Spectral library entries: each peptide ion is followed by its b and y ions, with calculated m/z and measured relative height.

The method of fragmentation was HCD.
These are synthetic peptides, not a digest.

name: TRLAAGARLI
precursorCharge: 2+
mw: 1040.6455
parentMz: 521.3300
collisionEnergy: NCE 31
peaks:
132.102; 310 "y1+" | 245.186; 150 "y2+"
258.156; 310 "b2+" | 371.240; 100 "b3+"
399.241; 1000 "b8++" | 455.783; 270 "b9++"
470.806; 110 "y9++" | 513.314; 260 "b5+"
529.346; 230 "y5+" | 600.383; 200 "y6+"
641.373; 130 "b7+" | 671.420; 420 "y7+"
784.504; 950 "y8+"

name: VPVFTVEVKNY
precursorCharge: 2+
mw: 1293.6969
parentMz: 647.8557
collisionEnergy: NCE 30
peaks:
182.081; 120 "y1+" | 197.128; 1000 "b2+"
296.124; 330 "y2+" | 296.197; 310 "b3+"
424.219; 380 "y3+" | 443.265; 140 "b4+"
523.287; 210 "y4+" | 544.313; 150 "b5+"
557.319; 120 "b10++" | 598.322; 740 "y10++"
643.381; 80 "b6+" | 652.330; 190 "y5+"
751.398; 170 "y6+" | 772.424; 320 "b7+"
852.446; 260 "y7+" | 871.492; 150 "b8+"
999.515; 570 "y8+" | 1098.583; 210 "y9+"
1195.636; 100 "y10+"

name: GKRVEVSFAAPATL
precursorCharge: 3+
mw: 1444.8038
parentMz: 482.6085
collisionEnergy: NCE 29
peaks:
132.102; 680 "y1+" | 186.124; 40 "b2+"
233.150; 570 "y2+" | 285.672; 20 "b5++"
335.206; 90 "b6++" | 342.225; 10 "b3+"
378.722; 90 "b7++" | 401.239; 70 "y4+"
441.293; 10 "b4+" | 452.256; 90 "b8++"
487.775; 430 "b9++" | 523.293; 1000 "b10++"
570.336; 130 "b5+" | 571.819; 460 "b11++"
607.338; 380 "b12++" | 657.862; 100 "b13++"
669.404; 140 "b6+" | 756.436; 70 "b7+"
903.505; 50 "b8+" | 974.542; 180 "b9+"
1045.579; 760 "b10+"

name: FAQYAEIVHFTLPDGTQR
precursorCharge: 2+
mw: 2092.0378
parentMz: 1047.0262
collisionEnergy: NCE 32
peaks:
175.119; 90 "y1+" | 219.113; 110 "b2+"
303.178; 30 "y2+" | 347.171; 340 "b3+"
461.247; 1000 "y4+" | 510.235; 110 "b4+"
581.272; 120 "b5+" | 586.296; 110 "y10++"
635.831; 20 "y11++" | 673.326; 640 "y6+"
710.314; 290 "b6+" | 756.894; 50 "y13++"
786.410; 190 "y7+" | 792.412; 30 "y14++"
823.398; 160 "b7+" | 873.944; 50 "y15++"
887.458; 450 "y8+" | 922.467; 110 "b8+"
937.973; 40 "y16++" | 973.492; 30 "y17++"
1034.526; 600 "y9+" | 1059.526; 160 "b9+"
1171.585; 910 "y10+" | 1206.594; 110 "b10+"
1270.654; 550 "y11+" | 1307.642; 80 "b11+"
1383.738; 180 "y12+" | 1420.726; 50 "b12+"
1512.781; 160 "y13+" | 1583.818; 130 "y14+"
1632.806; 50 "b14+" | 1746.881; 60 "y15+"

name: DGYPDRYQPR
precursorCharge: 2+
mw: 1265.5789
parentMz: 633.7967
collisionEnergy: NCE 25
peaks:
272.172; 20 "y2+" | 360.201; 160 "y5++"
466.241; 20 "y7++" | 576.283; 1000 "y9++"
995.422; 30 "b8+"